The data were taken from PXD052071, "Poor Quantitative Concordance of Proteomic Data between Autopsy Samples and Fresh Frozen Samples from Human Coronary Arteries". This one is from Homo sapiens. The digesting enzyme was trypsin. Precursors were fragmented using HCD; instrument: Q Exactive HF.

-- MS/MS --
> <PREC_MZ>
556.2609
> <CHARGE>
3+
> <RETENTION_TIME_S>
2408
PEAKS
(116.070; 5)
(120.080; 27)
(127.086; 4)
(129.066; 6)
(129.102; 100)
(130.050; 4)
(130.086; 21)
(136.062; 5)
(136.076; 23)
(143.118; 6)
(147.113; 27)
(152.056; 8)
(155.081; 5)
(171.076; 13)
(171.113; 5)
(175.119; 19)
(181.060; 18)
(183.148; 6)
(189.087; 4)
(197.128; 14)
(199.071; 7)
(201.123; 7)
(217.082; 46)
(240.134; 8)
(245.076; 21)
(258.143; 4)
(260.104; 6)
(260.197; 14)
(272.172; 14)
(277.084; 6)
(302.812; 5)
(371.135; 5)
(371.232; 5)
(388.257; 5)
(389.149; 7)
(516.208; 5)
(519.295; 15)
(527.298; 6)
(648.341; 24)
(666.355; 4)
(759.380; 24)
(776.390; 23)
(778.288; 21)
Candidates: {"DEEKM[Oxidation]ELQEMQLK": 0.50, "DEEKM[Oxidation]EIQEMQLK": 0.50}
I/L variants: identical fragment masses.
Neutral mass: 1665.761 Da
Ion assignments under the best match:
147.113	y(1)
260.197	y(2)
388.257	y(3)
519.295	y(4)
648.341	y(5)
776.390	y(6)
245.076	b(2)
778.288	b(6)
129.102	y(1)-H2O
130.086	y(1)-NH3
371.232	y(3)-NH3
759.380	y(6)-NH3
217.082	a(2)
240.134	int(EK-H2O)
258.143	int(EK)
260.104	int(MQ)
277.084	int(M[Oxidation]E)
371.135	int(QEM-H2O)
389.149	int(QEM)